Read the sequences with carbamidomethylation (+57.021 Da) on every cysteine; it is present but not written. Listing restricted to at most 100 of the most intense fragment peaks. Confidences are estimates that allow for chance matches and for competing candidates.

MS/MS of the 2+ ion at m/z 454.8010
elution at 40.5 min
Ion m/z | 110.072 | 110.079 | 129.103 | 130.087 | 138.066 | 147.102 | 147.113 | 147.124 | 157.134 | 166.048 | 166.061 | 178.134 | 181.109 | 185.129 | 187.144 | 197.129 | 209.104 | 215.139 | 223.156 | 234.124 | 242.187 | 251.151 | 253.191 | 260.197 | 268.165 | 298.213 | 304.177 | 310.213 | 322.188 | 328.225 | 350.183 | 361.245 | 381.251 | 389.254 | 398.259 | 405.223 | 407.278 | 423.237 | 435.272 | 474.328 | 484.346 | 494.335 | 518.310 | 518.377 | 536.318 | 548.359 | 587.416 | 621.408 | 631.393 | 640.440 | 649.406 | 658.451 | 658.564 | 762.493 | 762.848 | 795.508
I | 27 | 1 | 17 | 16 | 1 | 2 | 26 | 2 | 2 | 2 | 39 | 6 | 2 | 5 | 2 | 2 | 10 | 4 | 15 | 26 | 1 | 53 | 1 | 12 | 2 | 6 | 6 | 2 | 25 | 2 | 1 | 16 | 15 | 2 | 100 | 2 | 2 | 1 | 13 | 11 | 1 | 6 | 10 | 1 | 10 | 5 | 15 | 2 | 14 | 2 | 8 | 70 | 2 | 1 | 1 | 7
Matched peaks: y1 +K 147.113; y2 +L 260.197; y3 +T 361.245; y4 +I 474.328; y5 +I 587.416; y6 +A 658.451; y7 +H 795.508; y7^2 398.259; b2 +IH 251.151; b3 +A 322.188; b4 +I 435.272; b5 +I 548.359; b6 +T 649.406; b7 +L 762.493; y1-H2O 129.103; y1-NH3 130.087; y2-H2O 242.187; y6-H2O 640.440; y7-H2O^2 389.254; b3-H2O 304.177; b6-H2O 631.393; a2 223.156; a4 407.278; a6 621.408; internal-AI-CO 157.134; internal-HA-CO 181.109; internal-AI 185.129; internal-IT-CO 187.144; internal-IT-H2O 197.129; internal-HA 209.104; internal-IT 215.139; internal-AII 298.213; internal-IIT-H2O 310.213; internal-IIT 328.225; immonium H 110.072
Sequence: IHAIITLK
Posterior probability: 99%
Precursor mass error: +2.2 ppm; Protein match: Leucine-rich repeat-containing protein 40 (LRRC40, Q9H9A6); Residues: 395-402; Measured neutral mass: 907.587 Da; Residues whose order the peaks leave open: none

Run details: This one is from Homo sapiens. Precursors were fragmented using HCD.